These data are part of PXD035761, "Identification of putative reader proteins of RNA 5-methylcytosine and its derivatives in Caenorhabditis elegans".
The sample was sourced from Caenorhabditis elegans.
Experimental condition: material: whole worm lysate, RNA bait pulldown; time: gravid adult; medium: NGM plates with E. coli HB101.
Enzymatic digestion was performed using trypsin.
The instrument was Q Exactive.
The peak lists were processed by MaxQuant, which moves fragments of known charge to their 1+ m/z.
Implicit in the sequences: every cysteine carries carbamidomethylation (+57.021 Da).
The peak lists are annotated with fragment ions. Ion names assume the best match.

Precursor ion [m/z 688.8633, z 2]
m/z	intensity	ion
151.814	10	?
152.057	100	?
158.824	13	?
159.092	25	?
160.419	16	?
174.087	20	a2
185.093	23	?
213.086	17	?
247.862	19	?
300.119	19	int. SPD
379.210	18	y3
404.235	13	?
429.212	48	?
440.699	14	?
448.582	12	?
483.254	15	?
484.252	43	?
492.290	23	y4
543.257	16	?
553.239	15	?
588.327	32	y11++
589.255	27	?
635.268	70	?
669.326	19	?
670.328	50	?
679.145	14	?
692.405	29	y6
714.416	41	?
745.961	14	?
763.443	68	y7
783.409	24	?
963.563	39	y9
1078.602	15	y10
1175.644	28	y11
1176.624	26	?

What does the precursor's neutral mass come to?
Subtract 1.00728 from the m/z and multiply the result by 2: 1375.712 Da.

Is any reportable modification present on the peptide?
Negative.

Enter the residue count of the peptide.
Residue count: 13.

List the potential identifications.
NSPDSLASLLFGR
Assignment confidence: firm, 99%

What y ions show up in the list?
y3, y4, y6, y7, y9, y10 and y11.